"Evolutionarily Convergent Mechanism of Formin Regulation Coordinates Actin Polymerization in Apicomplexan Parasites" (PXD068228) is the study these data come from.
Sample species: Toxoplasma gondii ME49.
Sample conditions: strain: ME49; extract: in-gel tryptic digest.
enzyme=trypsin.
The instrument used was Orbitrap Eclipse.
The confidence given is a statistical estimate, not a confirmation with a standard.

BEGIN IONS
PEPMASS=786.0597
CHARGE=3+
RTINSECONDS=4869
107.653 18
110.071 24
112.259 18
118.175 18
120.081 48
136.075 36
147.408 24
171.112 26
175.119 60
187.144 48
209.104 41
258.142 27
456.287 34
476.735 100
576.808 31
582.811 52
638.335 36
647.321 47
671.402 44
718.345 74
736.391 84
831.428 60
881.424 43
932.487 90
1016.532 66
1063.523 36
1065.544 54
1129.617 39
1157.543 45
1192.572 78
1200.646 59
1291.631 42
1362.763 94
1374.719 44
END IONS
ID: QEGRNPAQALVEMTLAEQQSR
Chance of being right: 99%
Formula: C96H162N32O35S; Monoisotopic mass: 2355.1601 Da; Precursor error: -1.2 ppm; Matched intensity: 47%; From protein: Serine-threonine phosophatase 2C (PP2C) (TGME49_231850, A0A125YZ64); Residues: 293-313; Protein's organism: Toxoplasma gondii; Observed mass: 2355.157 Da; Order not shown by the fragments: Q1-Q8, E17-S20
Fragment annotation:
* 175.119 = y1
* 476.735 = b9(2+)
* 582.811 = b11(2+)
* 638.335 = b12-18(2+)
* 647.321 = y5
* 718.345 = y6
* 831.428 = y7
* 881.424 = b8
* 932.487 = y8
* 1063.523 = y9
* 1065.544 = b10
* 1192.572 = y10
* 1291.631 = y11